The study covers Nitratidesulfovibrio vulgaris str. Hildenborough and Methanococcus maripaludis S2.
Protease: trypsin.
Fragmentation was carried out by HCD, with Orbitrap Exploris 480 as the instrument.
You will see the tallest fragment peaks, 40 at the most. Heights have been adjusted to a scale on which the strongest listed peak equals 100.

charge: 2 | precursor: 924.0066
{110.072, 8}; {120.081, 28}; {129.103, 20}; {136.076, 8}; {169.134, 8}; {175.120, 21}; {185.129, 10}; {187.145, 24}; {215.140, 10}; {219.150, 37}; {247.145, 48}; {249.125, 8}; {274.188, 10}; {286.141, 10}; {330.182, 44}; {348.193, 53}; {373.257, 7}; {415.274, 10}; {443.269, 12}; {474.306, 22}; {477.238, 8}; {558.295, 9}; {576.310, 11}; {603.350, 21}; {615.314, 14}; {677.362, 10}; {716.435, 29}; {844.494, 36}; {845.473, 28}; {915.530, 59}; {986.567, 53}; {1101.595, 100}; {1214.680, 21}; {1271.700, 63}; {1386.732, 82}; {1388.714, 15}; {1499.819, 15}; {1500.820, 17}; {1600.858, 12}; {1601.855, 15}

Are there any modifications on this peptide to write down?
No, none.

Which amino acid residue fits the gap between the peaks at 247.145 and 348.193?
That is a gap of 101.048, so it matches threonine (T) (residue mass 101.048).

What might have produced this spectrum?
VFTIDGLDAAQLETVVR, firm, 99%

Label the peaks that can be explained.
1101.595 y10, 1386.732 y13, 1271.700 y12, 915.530 y8, 986.567 y9, 348.193 b3, 247.145 b2, 330.182 b3-18, 219.150 a2, 844.494 y7, 716.435 y6, 120.081 imm(F), 187.145 int. TI-28, 474.306 y4, 603.350 y5, 1214.680 y11, 175.120 y1, 1500.820 y14 13C, 1499.819 y14, 1601.855 y15 13C, 615.314 b6-18, 1600.858 y15, 443.269 b4-18, 576.310 b5, 286.141 int. IDG, 215.140 int. TI, 274.188 y2, 558.295 b5-18, 249.125 int. FT, 477.238 int. FTID, 373.257 y3

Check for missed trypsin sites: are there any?
No site was missed.